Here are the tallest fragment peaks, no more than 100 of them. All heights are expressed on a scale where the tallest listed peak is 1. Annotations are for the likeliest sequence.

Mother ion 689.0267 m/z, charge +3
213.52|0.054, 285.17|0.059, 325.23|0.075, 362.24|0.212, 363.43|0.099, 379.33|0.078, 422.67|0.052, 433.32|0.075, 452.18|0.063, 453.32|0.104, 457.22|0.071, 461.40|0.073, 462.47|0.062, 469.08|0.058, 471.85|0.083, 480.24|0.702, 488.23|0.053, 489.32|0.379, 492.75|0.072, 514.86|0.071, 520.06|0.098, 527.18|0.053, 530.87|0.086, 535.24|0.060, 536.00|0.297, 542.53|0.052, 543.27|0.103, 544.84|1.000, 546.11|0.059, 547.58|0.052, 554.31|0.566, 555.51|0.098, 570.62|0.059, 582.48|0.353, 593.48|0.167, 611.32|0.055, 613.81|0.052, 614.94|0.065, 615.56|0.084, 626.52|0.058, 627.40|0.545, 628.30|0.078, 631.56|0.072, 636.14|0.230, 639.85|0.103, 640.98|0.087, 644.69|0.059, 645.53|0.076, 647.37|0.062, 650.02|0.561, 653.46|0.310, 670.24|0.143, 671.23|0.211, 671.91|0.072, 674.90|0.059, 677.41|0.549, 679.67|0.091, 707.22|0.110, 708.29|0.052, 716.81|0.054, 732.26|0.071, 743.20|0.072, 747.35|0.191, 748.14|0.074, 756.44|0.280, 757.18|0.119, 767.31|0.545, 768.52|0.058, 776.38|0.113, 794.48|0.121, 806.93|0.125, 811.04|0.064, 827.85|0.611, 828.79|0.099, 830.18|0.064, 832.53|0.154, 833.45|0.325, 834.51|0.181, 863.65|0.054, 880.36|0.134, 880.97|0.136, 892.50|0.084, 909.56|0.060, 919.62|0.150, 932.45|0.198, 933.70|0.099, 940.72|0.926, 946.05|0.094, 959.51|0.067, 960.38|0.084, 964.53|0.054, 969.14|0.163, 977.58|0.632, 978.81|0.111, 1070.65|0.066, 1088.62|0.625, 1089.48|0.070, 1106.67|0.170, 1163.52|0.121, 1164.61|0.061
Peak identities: y3 (453.32), b4-NH3 (461.40), b9^2+ (480.24), y8^2+ (489.32), b10-H2O^2+ (536.00), b10^2+ (544.84), y4 (554.31), b11^2+ (593.48), y10^2+ (611.32), b5 (615.56), b12^2+ (650.02), y5 (653.46), b13^2+ (707.22), b14^2+ (756.44), y6 (767.31), y14^2+ (794.48), b15^2+ (806.93), y16^2+ (919.62), b17^2+ (946.05), b9 (959.51), y17^2+ (969.14), y8 (977.58), b10 (1088.62), b10 isotope (1089.48), y9 (1106.67)
Likeliest peptide: KVHLHAGTDEPLNVTFMR
Est. probability: 0.99
Formula: C91H145N27O26S
Monoisotopic mass: 2064.0575 Da
Precursor mass error: +0.4 ppm
Share of listed intensity explained: 44%
Backbone bonds with an ion: 13 of 17
Order taken from the database: H3-L4, A6-T8, F16-M17

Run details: Sample from Oryza sativa. Conditions of this sample: material: undifferentiated cultured cells; extract: tryptic digest. The enzyme used for digestion was trypsin. The measurements were made on LTQ Orbitrap. Fragment m/z values are accurate only to about 0.5.